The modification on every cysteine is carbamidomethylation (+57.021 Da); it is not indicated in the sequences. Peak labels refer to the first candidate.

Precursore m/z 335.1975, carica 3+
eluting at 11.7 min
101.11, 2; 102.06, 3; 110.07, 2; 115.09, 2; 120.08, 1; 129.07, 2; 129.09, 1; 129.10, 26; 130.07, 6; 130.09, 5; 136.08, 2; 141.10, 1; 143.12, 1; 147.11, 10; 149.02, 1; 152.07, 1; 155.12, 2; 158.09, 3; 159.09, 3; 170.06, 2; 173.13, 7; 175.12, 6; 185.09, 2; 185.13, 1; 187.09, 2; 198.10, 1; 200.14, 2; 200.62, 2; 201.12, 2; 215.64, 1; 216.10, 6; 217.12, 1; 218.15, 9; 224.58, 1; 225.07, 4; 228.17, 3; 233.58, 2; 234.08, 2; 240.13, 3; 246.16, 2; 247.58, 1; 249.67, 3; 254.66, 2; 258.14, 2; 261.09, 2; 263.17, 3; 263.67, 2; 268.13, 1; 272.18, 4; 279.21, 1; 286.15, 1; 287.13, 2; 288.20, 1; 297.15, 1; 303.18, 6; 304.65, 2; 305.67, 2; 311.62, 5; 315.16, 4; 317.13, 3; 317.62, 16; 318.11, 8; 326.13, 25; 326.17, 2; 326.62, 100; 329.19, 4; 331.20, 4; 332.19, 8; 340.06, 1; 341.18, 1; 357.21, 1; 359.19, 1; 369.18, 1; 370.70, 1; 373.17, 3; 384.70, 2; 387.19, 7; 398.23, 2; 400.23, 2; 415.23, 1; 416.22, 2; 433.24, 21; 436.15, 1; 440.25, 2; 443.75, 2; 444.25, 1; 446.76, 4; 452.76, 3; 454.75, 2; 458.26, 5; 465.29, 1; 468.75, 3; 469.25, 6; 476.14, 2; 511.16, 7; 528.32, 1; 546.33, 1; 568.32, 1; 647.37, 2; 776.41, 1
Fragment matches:
* 147.11 = y1 +K
* 218.15 = y2 +A
* 332.19 = y3 +N
* 433.24 = y4 +T
* 217.12 = y4^2
* 546.33 = y5 +L
* 647.37 = y6 +T
* 776.41 = y7 +E
* 452.76 = y8^2 +K
* 228.17 = b2 +VK
* 357.21 = b3 +E
* 458.26 = b4 +T
* 129.10 = y1-18
* 130.09 = y1-17
* 200.14 = y2-18
* 201.12 = y2-17
* 315.16 = y3-17
* 415.23 = y4-18
* 416.22 = y4-17
* 528.32 = y5-18
* 443.75 = y8-18^2
* 444.25 = y8-17^2
* 440.25 = b4-18
* 329.19 = prec-18^3
* 287.13 = internal TNA
* 341.18 = internal KET-18
* 359.19 = internal KET
* 101.11 = imm(K)
* 102.06 = imm(E)
Call: VKETLTNAK (high, 99%)
Mods: none; Elemental formula: C43H78N12O15; Matched intensity: 29%; Bond coverage: 8 of 8; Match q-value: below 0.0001; Precursor neutral mass: 1002.571 Da

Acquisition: Sample from Marchantia polymorpha. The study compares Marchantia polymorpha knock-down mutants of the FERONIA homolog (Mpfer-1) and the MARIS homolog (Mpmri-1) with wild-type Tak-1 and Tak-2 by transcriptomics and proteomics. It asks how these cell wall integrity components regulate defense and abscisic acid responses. Experimental condition: run type: fraction series; material: thallus with rhizoids; pooled conditions: Tak-1, Tak-2, Mpfer-1, Mpmri-1; extract: strong cation exchange fractionation; fraction: SCX fraction 8. For digestion, trypsin was used. For these measurements the instrument was Q Exactive Plus and fragmentation was done by HCD.